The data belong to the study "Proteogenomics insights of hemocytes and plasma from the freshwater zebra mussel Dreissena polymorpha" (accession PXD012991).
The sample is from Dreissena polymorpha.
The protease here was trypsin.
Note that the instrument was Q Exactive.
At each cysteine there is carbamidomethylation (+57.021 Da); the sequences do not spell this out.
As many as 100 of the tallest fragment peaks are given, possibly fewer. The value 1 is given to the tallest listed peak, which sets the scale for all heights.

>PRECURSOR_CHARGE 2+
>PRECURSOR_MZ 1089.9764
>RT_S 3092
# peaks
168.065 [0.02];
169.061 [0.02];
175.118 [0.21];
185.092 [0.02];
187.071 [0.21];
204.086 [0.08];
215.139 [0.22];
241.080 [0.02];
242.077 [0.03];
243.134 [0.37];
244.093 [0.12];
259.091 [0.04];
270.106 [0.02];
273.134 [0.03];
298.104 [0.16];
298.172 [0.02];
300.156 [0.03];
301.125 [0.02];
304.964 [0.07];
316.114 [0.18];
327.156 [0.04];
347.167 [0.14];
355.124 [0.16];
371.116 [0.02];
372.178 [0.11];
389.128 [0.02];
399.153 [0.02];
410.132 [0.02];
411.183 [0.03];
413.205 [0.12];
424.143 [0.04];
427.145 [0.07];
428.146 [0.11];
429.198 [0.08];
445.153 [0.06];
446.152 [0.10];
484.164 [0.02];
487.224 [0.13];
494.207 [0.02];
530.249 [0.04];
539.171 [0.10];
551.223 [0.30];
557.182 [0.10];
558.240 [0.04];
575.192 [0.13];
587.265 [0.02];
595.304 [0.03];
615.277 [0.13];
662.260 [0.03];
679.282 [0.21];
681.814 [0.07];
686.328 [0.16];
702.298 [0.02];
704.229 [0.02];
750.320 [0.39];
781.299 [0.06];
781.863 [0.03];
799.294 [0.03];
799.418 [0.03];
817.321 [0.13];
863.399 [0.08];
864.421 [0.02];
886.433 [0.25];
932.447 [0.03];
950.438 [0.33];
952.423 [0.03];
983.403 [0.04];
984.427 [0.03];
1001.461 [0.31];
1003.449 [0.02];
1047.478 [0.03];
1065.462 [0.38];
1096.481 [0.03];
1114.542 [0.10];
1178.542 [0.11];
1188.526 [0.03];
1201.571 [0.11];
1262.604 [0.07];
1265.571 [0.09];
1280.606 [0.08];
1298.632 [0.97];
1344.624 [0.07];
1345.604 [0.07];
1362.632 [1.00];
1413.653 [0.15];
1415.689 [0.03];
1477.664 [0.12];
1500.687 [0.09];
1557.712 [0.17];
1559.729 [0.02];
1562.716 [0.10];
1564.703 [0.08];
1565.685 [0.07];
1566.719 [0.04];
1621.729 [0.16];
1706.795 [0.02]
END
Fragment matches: 175.118: y1, 347.167: y3, 494.207: y4, 551.223: y5, 679.282: y6, 750.320: y7, 863.399: y8, 950.438: y9, 1065.462: y10, 1178.542: y11, 1265.571: y12, 1362.632: y13, 681.814: y13 2+, 1477.664: y14, 1564.703: y15, 1621.729: y16, 243.134: b2, 372.178: b3, 429.198: b4, 558.240: b5, 702.298: b7, 817.321: b8, 1500.687: b15, 487.224: y5-CH4SO, 662.260: y6-NH3, 886.433: y9-CH4SO, 1001.461: y10-CH4SO, 1114.542: y11-CH4SO, 1298.632: y13-CH4SO, 1344.624: y13-H2O, 1345.604: y13-NH3, 1413.653: y14-CH4SO, 1557.712: y16-CH4SO, 411.183: b4-H2O, 983.403: b10-H2O, 1096.481: b11-H2O, 215.139: a2, 530.249: a5, 169.061: internal EG-H2O, 185.092: internal PS, 187.071: internal EG, 241.080: internal EE-H2O, 244.093: internal GEG, 259.091: internal EE, 298.104: internal EEG-H2O, 316.114: internal EEG, 389.128: internal EGSD, 413.205: internal DPSI, 445.153: internal EEGE
Assignment: IEEGEGSDPSIDSLAQGM(ox)GDR
Confidence: 0.99
Not ruled out: none
PTMs: oxidation on M18
Formula: C86H139N25O39S
Calculated mass: 2177.9383 Da
Cleavages seen: 18 of 20
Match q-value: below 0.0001
From protein: Pyruvate kinase (DPMN_181123, A0A9D4I507)
Protein's organism: Dreissena polymorpha
Neutral mass: 2177.938 Da
Order taken from the database: I1-E2, G19-D20